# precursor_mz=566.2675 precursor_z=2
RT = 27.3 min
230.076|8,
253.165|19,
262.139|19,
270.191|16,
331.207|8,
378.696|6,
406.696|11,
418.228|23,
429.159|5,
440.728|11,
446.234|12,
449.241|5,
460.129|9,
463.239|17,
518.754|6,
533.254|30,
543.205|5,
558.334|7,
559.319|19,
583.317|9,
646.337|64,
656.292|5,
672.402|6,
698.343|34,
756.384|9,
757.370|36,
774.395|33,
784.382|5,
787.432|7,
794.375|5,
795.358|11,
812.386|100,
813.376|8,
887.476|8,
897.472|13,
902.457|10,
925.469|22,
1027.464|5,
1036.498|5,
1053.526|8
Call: NDDDIIN(deam)GVR
Match probability: 0.90
Competing matches: none in contention
Elemental formula: C45H74N14O20; Calculated mass: 1130.5204 Da; Share of listed intensity explained: 12%; Cleavages seen: 6 of 9; Source protein: Vacuolar protein 8 (VAC8, P39968); Residues: 505-514; Measured neutral mass: 1130.520 Da; Order not fixed by the main ion series: N1-D2, G8-R10
Annotation:
230.076|8 b2,
253.165|19 ?,
262.139|19 ?,
270.191|16 ?,
331.207|8 y3,
378.696|6 ?,
406.696|11 ?,
418.228|23 ?,
429.159|5 ?,
440.728|11 ?,
446.234|12 y4,
449.241|5 ?,
460.129|9 b4,
463.239|17 ?,
518.754|6 ?,
533.254|30 ?,
543.205|5 ?,
558.334|7 ?,
559.319|19 y5,
583.317|9 ?,
646.337|64 ?,
656.292|5 ?,
672.402|6 y6,
698.343|34 ?,
756.384|9 ?,
757.370|36 ?,
774.395|33 ?,
784.382|5 ?,
787.432|7 y7,
794.375|5 ?,
795.358|11 ?,
812.386|100 ?,
813.376|8 ?,
887.476|8 ?,
897.472|13 ?,
902.457|10 y8,
925.469|22 ?,
1027.464|5 ?,
1036.498|5 ?,
1053.526|8 ?

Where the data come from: The specimen is from Saccharomyces cerevisiae. Sample conditions: strain: BY4741; material: isolated vacuoles; genotype: vps35 deletion; time: stationary phase. The enzyme used for digestion was trypsin. Instrument used: Orbitrap Eclipse. Fragmentation used: HCD.